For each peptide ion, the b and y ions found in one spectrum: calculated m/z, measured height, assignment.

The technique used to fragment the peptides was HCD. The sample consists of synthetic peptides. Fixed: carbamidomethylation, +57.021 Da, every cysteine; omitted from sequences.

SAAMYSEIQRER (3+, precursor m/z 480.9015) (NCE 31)
159.076 24 b2+
175.119 10 y1+
230.114 11 b3+
294.664 1 y4++
304.162 2 y2+
351.206 5 y5++
361.154 1 b4+
415.728 2 y6++
459.244 14 y7++
460.263 1 y3+
540.775 53 y8++
588.321 1 y4+
606.296 48 y9++
633.793 1 b11++
641.814 100 y10++
677.333 9 y11++
701.405 1 y5+
830.448 1 y6+
917.480 2 y7+
1080.543 1 y8+

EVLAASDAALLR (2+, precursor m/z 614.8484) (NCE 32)
175.119 16 y1+
229.118 100 b2+
288.203 8 y2+
329.698 1 y6++
342.202 30 b3+
373.214 1 y7++
401.287 9 y3+
408.732 1 y8++
413.239 9 b4+
444.251 1 y9++
472.324 12 y4+
484.277 2 b5+
500.793 2 y10++
543.361 43 y5+
571.309 1 b6+
658.388 22 y6+
686.336 1 b7+
745.420 69 y7+
757.373 1 b8+
816.457 91 y8+
828.410 1 b9+
887.495 78 y9+
1000.579 42 y10+
1099.647 1 y11+

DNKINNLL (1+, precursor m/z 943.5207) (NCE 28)
230.077 3 b2+
245.186 3 y2+
358.172 53 b3+
471.256 100 b4+
473.272 6 y4+
585.299 52 b5+
586.356 10 y5+
699.342 48 b6+
714.451 22 y6+
812.426 87 b7+
828.494 31 y7+

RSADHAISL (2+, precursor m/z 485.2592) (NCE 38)
110.071 18 imm H
132.102 3 y1+
219.134 7 y2+
244.140 1 b2+
284.135 100 b5++
315.178 1 b3+
319.654 24 b6++
376.196 1 b7++
419.712 1 b8++
430.204 49 b4+
567.263 21 b5+
638.300 15 b6+
751.385 1 b7+

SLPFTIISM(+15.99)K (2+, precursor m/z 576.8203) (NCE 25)
147.113 1 y1+
201.123 6 b2+
294.148 1 y2+
298.176 1 b3+
381.180 2 y3+
428.236 1 y7++
476.762 100 y8++
494.264 3 y4+
533.304 1 y9++
546.292 1 b5+
607.348 2 y5+
659.376 1 b6+
708.396 6 y6+
772.460 1 b7+
855.464 3 y7+
952.517 12 y8+

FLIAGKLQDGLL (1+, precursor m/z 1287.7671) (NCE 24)
261.160 3 b2+
374.244 4 b3+
445.281 5 b4+
502.302 4 b5+
630.397 21 b6+
658.377 2 y6+
743.481 44 b7+
786.472 6 y7+
843.493 23 y8+
871.540 33 b8+
914.531 22 y9+
986.567 100 b9+
1027.615 9 y10+
1043.588 12 b10+
1156.672 92 b11+

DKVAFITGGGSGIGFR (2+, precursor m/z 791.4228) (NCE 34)
175.119 16 y1+
244.129 33 b2+
322.187 1 y2+
343.198 27 b3+
379.209 6 y3+
414.235 15 b4+
445.243 1 b9++
492.293 1 y4+
549.314 4 y5+
561.303 10 b5+
636.346 3 y6+
674.387 4 b6+
693.368 4 y7+
733.909 1 y15++
750.389 10 y8+
775.435 1 b7+
807.411 43 y9+
908.458 100 y10+
1021.543 59 y11+
1168.611 53 y12+
1239.648 69 y13+
1338.716 20 y14+

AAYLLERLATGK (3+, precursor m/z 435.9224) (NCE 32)
143.081 25 b2+
147.113 20 y1+
204.134 21 y2+
305.182 14 y3+
306.145 9 b3+
323.206 3 y6++
376.219 4 y4+
387.727 8 y7++
444.269 70 y8++
489.303 3 y5+
500.811 77 y9++
582.343 100 y10++
617.861 28 y11++
645.404 7 y6+
774.447 22 y7+
887.531 37 y8+
1000.615 14 y9+

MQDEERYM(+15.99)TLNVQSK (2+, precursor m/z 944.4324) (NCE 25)
234.145 87 y2+
362.203 100 y3+
461.272 95 y4+
575.315 47 y5+
688.399 35 y6+
714.300 37 b11++
757.369 53 y12++
763.834 56 b12++
814.883 53 y13++
827.864 57 b13++
871.380 53 b14++
952.383 44 b7+
1313.550 52 b10+
1427.593 54 b11+
1526.661 89 b12+
1654.720 77 b13+

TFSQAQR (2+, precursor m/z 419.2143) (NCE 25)
175.119 8 y1+
249.123 25 b2+
368.690 3 y6++
374.215 11 y3+
502.273 8 y4+
589.305 100 y5+
736.374 2 y6+

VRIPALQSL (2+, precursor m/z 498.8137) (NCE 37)
132.102 34 y1+
219.134 39 y2+
233.660 2 b4++
256.177 15 b2+
269.179 3 b5++
325.721 2 b6++
347.193 1 y3+
369.261 14 b3+
389.750 1 b7++
449.279 1 y8++
466.314 1 b4+
537.351 100 b5+
650.435 67 b6+
778.493 30 b7+
865.525 4 b8+

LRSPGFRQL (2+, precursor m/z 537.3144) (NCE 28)
132.102 3 y1+
260.160 2 y2+
270.192 9 b2+
357.224 8 b3+
359.206 3 y6++
402.722 2 y7++
407.738 25 b7++
416.262 2 y3+
471.767 18 b8++
480.772 100 y8++
511.299 2 b5+
620.352 2 y5+
658.367 6 b6+
717.404 21 y6+
804.436 28 y7+

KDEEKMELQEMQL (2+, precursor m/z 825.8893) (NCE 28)
132.102 3 y1+
244.129 13 b2+
260.160 66 y2+
373.172 10 b3+
391.201 27 y3+
502.214 24 b4+
520.244 10 y4+
566.271 13 b9++
630.309 42 b5+
630.792 44 b10++
648.302 11 y5+
696.313 54 b11++
760.342 100 b12++
761.350 32 b6+
890.392 38 b7+
1003.477 35 b8+
1021.469 5 y8+
1131.535 38 b9+
1149.564 8 y9+
1260.578 30 b10+
1278.607 4 y10+
1391.618 34 b11+
1407.649 3 y11+